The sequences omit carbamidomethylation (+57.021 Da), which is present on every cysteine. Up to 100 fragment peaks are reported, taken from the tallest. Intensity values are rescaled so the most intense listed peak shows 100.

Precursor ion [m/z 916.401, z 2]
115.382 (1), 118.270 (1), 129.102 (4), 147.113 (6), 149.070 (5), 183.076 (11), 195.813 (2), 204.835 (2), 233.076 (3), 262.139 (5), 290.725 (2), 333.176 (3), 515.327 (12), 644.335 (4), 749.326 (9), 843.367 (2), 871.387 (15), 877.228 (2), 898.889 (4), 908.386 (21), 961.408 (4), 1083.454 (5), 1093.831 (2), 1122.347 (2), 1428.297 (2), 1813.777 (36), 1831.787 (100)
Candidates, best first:
* QREEQAEPDGTEEADK 90%
PTMs: none
Formula: C72H114N22O34
Calculated mass: 1830.7868 Da
Explained intensity: 58%
Bonds covered: 5 of 15
Stretches of unproven order: Q1-E7, P8-D9, G10-E13
Assigned peaks: y1 at 147.113, y2 at 262.139, y3 at 333.176, y7 at 749.326, y9 at 961.408, b7 at 871.387, b9 at 1083.454, y1-H2O at 129.102, y15-H2O++ at 843.367, precursor at 1831.787

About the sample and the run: Sample from Danio rerio. Sample details: material: larval heads. Proteolytic enzyme: trypsin. Data acquired on Q Exactive. Charge deconvolution was applied to those fragments whose charge was readable.